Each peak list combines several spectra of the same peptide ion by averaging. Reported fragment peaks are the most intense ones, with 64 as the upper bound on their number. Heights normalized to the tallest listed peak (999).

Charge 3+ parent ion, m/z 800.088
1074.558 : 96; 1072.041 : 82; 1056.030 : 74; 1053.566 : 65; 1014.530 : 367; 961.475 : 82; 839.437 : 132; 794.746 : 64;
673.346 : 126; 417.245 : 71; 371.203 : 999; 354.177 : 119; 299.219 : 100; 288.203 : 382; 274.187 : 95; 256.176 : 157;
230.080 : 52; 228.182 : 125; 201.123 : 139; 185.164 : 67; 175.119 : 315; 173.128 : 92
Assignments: 175.119 -> y1; 228.182 -> a2; 230.080 -> internal-N[+0.9840]GG; 256.176 -> b2; 288.203 -> y2; 354.177 -> b3-NH3; 371.203 -> b3; 417.245 -> y3; 673.346 -> y12++; 961.475 -> y9; 1014.530 -> y19++; 1053.566 -> b10; 1056.030 -> b20++; 1072.041 -> y20++; 1074.558 -> y10
Best match: RVN[+0.9840]GGLLVQDRDLGMVGAEELR
Confidence in the match: 90%
Also possible: -
Elemental formula: C100H172N32O34S
Calculated mass: 2397.2434 Da
Share of listed intensity explained: 82%
Residues whose order the peaks leave open: R1-V2, G4-D10, R11-D12, G14-E19

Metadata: The sample originates from Escherichia coli. Fragmentation was done with HCD.